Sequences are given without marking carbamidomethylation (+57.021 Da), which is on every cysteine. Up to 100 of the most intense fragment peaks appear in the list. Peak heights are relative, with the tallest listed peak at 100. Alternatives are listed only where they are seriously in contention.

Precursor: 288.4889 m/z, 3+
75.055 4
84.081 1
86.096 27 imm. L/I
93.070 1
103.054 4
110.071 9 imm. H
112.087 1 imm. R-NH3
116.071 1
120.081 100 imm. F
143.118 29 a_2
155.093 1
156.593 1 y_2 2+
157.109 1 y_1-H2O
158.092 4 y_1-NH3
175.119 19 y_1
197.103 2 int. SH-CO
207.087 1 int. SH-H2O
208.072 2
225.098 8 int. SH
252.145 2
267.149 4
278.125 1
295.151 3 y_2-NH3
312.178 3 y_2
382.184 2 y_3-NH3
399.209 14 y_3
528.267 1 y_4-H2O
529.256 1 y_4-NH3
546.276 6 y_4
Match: GIFFSHR
Match probability: 0.99
Monoisotopic mass: 862.4450 Da | Bond coverage: 4 of 6 | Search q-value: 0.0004 | From protein: Tryptophan--tRNA ligase, cytoplasmic (TGME49_288360, A0A125YPR4) | Taxon: Toxoplasma gondii | Order not fixed by the main ion series: G1-F3

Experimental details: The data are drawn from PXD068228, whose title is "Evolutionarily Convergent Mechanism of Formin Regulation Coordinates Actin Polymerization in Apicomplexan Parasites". Origin (species): Toxoplasma gondii ME49. Experimental condition: strain: ME49; extract: in-gel tryptic digest. The peptides result from digestion with trypsin. Data were collected on Orbitrap Eclipse.